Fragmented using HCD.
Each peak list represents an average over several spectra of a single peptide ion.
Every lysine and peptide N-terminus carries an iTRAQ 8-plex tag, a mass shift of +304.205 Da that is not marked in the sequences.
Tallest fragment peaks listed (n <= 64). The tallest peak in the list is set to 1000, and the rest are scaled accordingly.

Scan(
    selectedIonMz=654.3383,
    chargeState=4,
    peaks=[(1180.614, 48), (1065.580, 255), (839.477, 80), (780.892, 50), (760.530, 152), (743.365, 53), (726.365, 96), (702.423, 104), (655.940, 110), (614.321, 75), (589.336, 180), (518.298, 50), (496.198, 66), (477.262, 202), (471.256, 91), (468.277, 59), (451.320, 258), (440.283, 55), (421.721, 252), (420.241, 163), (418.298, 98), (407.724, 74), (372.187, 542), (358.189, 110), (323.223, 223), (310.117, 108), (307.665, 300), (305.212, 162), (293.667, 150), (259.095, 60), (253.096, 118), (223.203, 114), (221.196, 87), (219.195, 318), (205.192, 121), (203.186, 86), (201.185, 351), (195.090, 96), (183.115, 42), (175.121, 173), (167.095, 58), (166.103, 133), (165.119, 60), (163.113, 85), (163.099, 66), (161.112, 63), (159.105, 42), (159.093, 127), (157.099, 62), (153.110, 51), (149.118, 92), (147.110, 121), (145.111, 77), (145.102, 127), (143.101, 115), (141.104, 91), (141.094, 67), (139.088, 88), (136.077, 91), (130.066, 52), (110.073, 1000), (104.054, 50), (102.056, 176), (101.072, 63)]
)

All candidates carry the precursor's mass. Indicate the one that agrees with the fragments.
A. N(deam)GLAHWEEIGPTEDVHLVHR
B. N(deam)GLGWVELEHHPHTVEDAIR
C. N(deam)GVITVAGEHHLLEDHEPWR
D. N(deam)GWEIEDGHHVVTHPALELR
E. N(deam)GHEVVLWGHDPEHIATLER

It's E: N(deam)GHEVVLWGHDPEHIATLER. Matched b and y fragment ions: 3 for A, 3 for B, 3 for C, 4 for D and 16 for E.

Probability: 0.99
Peak assignments: {"102.06": "immonium E", "110.07": "immonium H", "159.09": "immonium W", "167.10": "int GH-CO", "175.12": "y1", "195.09": "int GH", "253.10": "int HD", "305.21": "cleaved tag", "307.67": "b3++", "310.12": "int GHD", "372.19": "b4++", "420.24": "b1", "421.72": "b5++", "471.26": "b6++", "477.26": "b2", "496.20": "int WGHD", "518.30": "y4", "589.34": "y5", "614.32": "b3", "702.42": "y6", "743.37": "b4", "780.89": "y13++", "839.48": "y7", "1065.58": "y9", "1180.61": "y10"}